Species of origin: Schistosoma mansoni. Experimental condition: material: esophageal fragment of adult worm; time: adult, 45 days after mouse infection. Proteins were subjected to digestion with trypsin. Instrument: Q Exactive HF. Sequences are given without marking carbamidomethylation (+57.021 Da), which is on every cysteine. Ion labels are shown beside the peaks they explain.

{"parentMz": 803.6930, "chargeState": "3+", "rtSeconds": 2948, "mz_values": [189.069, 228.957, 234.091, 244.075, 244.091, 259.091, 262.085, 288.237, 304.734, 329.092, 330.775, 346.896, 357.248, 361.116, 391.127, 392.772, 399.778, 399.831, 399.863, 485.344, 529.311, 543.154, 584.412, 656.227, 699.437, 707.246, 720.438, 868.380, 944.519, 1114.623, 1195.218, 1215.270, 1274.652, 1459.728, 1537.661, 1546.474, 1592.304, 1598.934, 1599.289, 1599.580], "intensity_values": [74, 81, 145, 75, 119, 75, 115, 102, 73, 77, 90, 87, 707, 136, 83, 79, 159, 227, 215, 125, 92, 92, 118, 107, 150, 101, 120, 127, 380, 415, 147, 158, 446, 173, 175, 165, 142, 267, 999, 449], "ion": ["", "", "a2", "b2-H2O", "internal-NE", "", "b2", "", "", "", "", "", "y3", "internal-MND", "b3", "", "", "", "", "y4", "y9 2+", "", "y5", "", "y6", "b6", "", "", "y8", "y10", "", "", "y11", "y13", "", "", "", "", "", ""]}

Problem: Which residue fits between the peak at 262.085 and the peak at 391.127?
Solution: Measured gap 129.042 versus residue mass 129.043: a match to glutamate (E).

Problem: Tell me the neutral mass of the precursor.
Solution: From (m/z − 1.00728) × 3 we get 2408.057 Da.

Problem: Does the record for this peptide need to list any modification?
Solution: Nope.

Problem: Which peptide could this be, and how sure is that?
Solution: CTECGVNENACGLMNDVKPLK [confident]